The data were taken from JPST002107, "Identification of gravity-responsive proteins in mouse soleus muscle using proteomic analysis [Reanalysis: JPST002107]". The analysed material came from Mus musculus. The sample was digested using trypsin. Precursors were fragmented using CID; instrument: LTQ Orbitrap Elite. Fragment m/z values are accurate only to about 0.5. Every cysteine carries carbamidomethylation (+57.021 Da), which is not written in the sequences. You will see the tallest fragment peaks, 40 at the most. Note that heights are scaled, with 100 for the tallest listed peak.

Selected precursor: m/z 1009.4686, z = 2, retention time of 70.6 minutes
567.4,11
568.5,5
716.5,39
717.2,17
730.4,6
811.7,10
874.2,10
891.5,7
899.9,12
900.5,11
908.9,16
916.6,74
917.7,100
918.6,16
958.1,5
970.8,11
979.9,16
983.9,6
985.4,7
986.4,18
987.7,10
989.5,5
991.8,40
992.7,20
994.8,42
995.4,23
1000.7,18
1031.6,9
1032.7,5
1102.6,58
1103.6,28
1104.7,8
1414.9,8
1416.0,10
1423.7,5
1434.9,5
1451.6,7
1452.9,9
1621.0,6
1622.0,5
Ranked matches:
#1 SPSWEPFRDWYPAHSR - 90%
PTMs: none; Precursor error: -0.2 ppm; Share of listed intensity explained: 54%; Bonds covered: 7 of 15; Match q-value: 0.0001
Peak identities: y14^2 (917.7); y7 (916.6); b9 (1102.6); y11^2 (716.5); b9 isotope (1103.6); precursor-H2O^2 (1000.7); y5 (567.4); y13^2 (874.2); b8 (987.7); y8 (1031.6); b11 (1451.6); y6 (730.4); y8 isotope (1032.7); a11 (1423.7); y5 isotope (568.5)